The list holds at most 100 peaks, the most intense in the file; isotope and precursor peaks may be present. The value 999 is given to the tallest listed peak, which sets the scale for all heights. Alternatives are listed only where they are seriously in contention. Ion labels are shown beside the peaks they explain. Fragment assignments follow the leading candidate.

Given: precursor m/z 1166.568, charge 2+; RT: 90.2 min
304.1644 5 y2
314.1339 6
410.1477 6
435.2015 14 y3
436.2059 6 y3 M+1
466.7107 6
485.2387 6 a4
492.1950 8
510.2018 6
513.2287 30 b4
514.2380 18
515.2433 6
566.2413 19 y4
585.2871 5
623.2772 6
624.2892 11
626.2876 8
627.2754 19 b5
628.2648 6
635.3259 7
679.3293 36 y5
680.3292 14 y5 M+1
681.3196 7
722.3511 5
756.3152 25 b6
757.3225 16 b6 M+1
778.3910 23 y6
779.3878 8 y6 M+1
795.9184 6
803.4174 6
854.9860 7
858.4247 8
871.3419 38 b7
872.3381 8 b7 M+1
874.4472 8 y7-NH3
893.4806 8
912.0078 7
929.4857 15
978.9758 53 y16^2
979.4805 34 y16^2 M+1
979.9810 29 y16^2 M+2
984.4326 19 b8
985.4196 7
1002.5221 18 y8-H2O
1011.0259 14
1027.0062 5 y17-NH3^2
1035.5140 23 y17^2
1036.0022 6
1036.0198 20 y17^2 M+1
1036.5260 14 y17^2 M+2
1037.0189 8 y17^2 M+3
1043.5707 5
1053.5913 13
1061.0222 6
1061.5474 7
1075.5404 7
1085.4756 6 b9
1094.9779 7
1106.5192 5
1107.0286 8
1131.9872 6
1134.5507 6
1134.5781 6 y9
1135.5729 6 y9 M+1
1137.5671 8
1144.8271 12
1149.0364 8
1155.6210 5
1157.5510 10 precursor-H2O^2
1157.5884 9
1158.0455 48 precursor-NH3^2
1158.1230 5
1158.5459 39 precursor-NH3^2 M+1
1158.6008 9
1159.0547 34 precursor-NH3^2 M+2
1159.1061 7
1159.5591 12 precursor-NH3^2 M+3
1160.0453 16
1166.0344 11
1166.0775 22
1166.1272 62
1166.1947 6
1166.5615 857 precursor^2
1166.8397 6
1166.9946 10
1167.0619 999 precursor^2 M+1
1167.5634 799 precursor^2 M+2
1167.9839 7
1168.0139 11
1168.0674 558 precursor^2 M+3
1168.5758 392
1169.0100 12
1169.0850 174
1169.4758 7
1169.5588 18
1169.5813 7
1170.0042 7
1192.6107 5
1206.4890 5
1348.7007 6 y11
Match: MMIHNEDLTLNELVLMMER (firm)
Modified residues: none
Calculated monoisotopic mass: 2331.1095 Da
Share of listed intensity explained: 78%
Bond coverage: 14 of 18
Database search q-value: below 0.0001
Measured neutral mass: 2331.121 Da
Order taken from the database: N11-L13, E18-R19

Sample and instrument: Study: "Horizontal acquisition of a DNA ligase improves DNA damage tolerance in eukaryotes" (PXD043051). The specimen is from Adineta vaga. Sample details: material: whole animal soluble protein extract. Enzymatic digestion was performed using trypsin. The spectra were recorded on timsTOF Pro.